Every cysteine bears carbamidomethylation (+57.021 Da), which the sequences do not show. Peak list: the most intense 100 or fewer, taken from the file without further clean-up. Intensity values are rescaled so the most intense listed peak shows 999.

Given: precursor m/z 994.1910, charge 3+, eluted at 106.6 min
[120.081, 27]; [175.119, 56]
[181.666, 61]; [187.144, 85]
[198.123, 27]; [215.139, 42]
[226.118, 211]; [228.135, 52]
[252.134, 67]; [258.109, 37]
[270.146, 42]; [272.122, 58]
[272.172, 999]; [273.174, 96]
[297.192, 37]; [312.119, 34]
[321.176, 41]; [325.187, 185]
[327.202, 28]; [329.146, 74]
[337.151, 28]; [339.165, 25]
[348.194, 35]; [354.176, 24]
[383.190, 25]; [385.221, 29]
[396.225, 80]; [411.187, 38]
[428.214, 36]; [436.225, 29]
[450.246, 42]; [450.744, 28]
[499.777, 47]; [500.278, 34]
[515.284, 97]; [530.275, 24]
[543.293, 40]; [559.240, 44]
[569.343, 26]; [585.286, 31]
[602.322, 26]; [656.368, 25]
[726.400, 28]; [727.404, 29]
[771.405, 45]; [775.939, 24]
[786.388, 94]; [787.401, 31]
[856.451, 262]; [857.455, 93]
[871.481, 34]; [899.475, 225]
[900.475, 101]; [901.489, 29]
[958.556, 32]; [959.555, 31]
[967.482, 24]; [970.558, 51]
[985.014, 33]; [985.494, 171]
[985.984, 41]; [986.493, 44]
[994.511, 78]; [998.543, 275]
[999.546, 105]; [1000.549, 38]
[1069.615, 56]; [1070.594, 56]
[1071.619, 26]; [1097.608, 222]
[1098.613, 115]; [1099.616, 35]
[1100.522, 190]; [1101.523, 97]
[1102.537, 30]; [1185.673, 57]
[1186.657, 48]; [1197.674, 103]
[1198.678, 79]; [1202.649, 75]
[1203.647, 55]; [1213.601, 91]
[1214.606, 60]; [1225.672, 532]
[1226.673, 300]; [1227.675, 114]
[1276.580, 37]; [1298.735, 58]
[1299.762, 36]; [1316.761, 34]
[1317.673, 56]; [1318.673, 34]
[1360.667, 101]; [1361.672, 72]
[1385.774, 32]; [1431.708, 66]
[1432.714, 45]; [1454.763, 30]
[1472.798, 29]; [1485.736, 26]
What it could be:
1. RIDIACGLVVQPQVAFLDEPTTGLDPR - 99%
PTMs: only the fixed ones
Monoisotopic mass: 2979.5488 Da
Precursor mass error: +0.8 ppm
Explained intensity: 74%
Protein's organism: Mycobacterium tuberculosis
Neutral mass: 2979.551 Da
Residues whose order the peaks leave open: R1-D3, I4-A5, C6-G7, P12-V14, P20-D25
Peak identities:
ion	m/z
immonium F	120.081
y1	175.119
internal-QP-CO	198.123
internal-QP	226.118
internal-VQ	228.135
y5-H2O++	270.146
y2	272.172
y2 M+1	273.174
internal-VQP	325.187
internal-VVQ	327.202
internal-QPQ	354.176
internal-GLDP	383.190
b3	385.221
internal-PQVA	396.225
b8++	450.246
b8++ M+1	450.744
b9++	499.777
b9++ M+1	500.278
internal-PQVAF	543.293
b5	569.343
internal-PTTGLD	585.286
b7	786.388
y8	856.451
y8 M+1	857.455
a8	871.481
b8	899.475
b8 M+1	900.475
y9-H2O	967.482
y9	985.494
y9 M+1	986.493
b9	998.543
b9 M+1	999.546
b9 M+2	1000.549
a10	1069.615
b10	1097.608
b10 M+1	1098.613
b10 M+2	1099.616
y10	1100.522
y10 M+1	1101.523
a11	1197.674
a11 M+1	1198.678
y11	1213.601
y11 M+1	1214.606
b11	1225.672
b11 M+1	1226.673
b11 M+2	1227.675
y12	1360.667
y12 M+1	1361.672
y13	1431.708
y13 M+1	1432.714

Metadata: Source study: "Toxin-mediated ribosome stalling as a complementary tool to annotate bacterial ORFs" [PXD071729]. Sample: Mycobacterium tuberculosis H37Rv. Proteolysis: trypsin. Note that the instrument was Orbitrap Eclipse.